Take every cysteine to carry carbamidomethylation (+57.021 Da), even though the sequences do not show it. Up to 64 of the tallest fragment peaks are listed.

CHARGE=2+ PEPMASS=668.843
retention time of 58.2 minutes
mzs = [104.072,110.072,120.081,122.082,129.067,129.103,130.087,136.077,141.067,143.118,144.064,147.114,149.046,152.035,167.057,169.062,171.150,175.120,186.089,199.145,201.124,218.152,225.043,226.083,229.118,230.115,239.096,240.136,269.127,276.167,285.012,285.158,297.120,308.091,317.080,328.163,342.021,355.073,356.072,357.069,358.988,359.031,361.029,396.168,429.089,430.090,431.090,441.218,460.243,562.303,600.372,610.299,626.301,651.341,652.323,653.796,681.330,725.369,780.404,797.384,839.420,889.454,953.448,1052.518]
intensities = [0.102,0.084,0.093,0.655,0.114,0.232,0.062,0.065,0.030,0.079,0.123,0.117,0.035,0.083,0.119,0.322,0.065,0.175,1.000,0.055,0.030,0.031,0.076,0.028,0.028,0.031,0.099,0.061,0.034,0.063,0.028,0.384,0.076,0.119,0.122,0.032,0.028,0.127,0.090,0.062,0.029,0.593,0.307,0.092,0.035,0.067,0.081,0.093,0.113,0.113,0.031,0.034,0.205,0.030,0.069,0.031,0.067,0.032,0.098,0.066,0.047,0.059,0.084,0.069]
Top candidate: GQVVNNVGQFM[Oxidation]K
Confidence: 0.99
Other candidates: nothing close
PTMs: oxidation on M11; Elemental formula: C57H93N17O18S; Monoisotopic mass: 1335.6605 Da; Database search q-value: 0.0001; Observed mass: 1335.671 Da; Residues whose order the peaks leave open: G1-Q2, G8-Q9, F10-M11
Peak labels: 147.114 y1; 441.218 y3; 626.301 y5; 725.369 y6; 839.420 y7; 953.448 y8; 1052.518 y9; 186.089 b2; 285.158 b3; 129.103 y1-18; 130.087 y1-17; 562.303 y5-64; 889.454 y8-64; 169.062 b2-17; 328.163 internal VNN; 120.081 imm(F)

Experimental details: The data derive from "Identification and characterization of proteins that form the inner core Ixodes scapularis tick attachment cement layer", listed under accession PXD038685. The study covers Ixodes scapularis and Oryctolagus cuniculus. Recorded for this sample: extract: urea protein extract, trypsin digest. For digestion, trypsin was used. Instrument | Q Exactive HF.